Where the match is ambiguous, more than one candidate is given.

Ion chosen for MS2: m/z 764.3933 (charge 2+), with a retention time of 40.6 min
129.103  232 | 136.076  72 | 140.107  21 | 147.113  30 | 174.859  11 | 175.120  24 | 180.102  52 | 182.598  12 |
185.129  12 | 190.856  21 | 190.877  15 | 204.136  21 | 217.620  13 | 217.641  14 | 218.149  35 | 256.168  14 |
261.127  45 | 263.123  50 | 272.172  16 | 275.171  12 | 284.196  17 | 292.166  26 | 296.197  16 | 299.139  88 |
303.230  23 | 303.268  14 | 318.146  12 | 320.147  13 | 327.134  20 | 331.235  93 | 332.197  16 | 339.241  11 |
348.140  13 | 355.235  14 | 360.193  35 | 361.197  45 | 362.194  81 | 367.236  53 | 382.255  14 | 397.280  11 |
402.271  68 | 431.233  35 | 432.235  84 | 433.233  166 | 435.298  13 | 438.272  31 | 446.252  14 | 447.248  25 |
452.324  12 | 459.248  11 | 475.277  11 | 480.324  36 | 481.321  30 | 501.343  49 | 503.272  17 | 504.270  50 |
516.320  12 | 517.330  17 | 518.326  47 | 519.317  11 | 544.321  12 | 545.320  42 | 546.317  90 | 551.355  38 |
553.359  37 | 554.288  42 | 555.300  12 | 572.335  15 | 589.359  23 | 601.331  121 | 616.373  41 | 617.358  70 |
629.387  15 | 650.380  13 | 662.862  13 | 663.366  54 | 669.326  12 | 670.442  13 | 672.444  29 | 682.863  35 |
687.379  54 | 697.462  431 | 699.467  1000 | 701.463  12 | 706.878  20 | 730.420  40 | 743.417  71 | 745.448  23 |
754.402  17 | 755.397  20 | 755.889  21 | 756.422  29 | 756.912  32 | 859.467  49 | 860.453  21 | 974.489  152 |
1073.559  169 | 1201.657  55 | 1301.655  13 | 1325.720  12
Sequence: YYKVDENGK(prop)ISR (medium, 80%)
Measured neutral mass: 1526.772 Da
Annotated peaks: 136.08 = Y immonium; 175.12 = y1; 299.14 = a2; 327.13 = b2; 601.33 = y10^2; 616.37 = y5; 669.33 = b5; 682.86 = y11^2; 730.42 = y6; 755.40 = prec-H2O^2; 755.89 = prec-NH3^2; 859.47 = y7; 974.49 = y8; 1073.56 = y9; 1201.66 = y10

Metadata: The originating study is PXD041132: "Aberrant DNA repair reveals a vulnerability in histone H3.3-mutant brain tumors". Sample from Homo sapiens. Conditions of this sample: strain: U2OS; material: cells (histone gel bands from total extract). Proteins were subjected to digestion with trypsin. Which instrument and fragmentation? Q Exactive HF and HCD.